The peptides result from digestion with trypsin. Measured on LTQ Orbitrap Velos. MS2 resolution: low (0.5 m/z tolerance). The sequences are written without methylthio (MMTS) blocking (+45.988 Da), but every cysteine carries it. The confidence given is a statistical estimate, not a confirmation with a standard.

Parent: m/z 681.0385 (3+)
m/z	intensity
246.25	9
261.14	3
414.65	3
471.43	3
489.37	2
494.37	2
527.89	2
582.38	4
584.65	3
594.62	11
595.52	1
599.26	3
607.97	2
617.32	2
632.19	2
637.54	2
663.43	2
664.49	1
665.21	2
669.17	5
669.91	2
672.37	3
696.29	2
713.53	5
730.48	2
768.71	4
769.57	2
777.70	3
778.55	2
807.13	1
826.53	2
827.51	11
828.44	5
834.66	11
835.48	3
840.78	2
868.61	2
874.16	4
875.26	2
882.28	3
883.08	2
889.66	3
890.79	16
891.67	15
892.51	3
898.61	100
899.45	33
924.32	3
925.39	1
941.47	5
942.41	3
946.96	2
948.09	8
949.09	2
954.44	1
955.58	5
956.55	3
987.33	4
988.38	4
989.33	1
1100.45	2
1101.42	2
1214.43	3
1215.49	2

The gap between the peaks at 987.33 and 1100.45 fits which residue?
Gap: 113.12 | Match: leucine or isoleucine (L/I) | Residue mass: 113.08

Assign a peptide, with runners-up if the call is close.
{"MEINKEEILNPIKQDVK": "99%"}

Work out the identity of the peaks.
y2 (246.25) | b2 (261.14) | y9 2+ (527.89) | y15 3+ (594.62) | y5 (617.32) | y6 (730.48) | y13 2+ (777.70) | y7 (827.51) | y7 M+1 (828.44) | y14 2+ (834.66) | b7 (874.16) | b7 M+1 (875.26) | y15 2+ (890.79) | b15 2+ (898.61) | y8 (941.47) | y8 M+1 (942.41) | b16 2+ (948.09) | y16 2+ (955.58) | b8 (987.33) | b9 (1100.45) | b9 M+1 (1101.42) | b10 (1214.43) | b10 M+1 (1215.49)

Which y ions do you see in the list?
y2, y5, y6, y7, y8, y9, y13, y14, y15 and y16.

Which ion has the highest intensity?
The peak at m/z 898.61 is the ion b15 2+, which here means the first 15 residues (MEINKEEILNPIKQD), charge 2+.

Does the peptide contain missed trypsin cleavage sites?
After K5 and K13; 2 in total.